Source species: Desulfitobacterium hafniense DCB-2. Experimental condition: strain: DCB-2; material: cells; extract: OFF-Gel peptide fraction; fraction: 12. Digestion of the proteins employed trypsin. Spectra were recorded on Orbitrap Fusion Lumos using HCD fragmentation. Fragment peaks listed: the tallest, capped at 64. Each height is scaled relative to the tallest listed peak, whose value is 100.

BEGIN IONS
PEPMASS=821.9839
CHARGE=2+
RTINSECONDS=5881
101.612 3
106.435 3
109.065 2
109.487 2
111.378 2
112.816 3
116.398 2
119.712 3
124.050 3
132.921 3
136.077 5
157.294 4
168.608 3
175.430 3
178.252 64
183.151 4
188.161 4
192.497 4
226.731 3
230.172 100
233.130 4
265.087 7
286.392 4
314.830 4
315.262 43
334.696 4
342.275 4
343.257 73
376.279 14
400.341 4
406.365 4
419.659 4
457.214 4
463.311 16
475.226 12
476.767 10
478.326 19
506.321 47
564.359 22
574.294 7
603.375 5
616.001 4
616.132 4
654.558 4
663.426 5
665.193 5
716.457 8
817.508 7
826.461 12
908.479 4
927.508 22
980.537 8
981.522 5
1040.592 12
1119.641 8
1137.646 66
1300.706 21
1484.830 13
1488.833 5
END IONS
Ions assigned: 376.279 -> y1 +K(+229.16), 463.311 -> y2 +S, 564.359 -> y3 +T, 663.426 -> y4 +V, 826.461 -> y5 +M(+31.99), 927.508 -> y6 +T, 1040.592 -> y7 +L, 1137.646 -> y8 +P, 1300.706 -> y9 +Y, 343.257 -> b1 +(+229.16)-L, 506.321 -> b2 +Y, 603.375 -> b3 +P, 716.457 -> b4 +L, 817.508 -> b5 +T, 980.537 -> b6 +M(+31.99), 1119.641 -> y8-H2O, 315.262 -> a1, 478.326 -> a2, 265.087 -> internal TM(+31.99), 475.226 -> internal PLTM(+31.99), 574.294 -> internal PLTM(+31.99)V, 136.077 -> imm Y, 230.172 -> tag ion
Interpretation: (+229.16)-LYPLTM(+31.99)VTSK(+229.16)
Estimated confidence: high, 90%
Mods: a TMT 6/10/11-plex tag on the N-terminus, dioxidation on M6 and a TMT 6/10/11-plex tag on K10
Molecular formula: C69[13C]8H129N13[15N]2O21S
Mass error: +7.0 ppm
Matched intensity: 73%
Source protein: Glucose-1-phosphate thymidylyltransferase (Dhaf_4472, B8FWH6)
Location: 14-23
Neutral mass: 1641.953 Da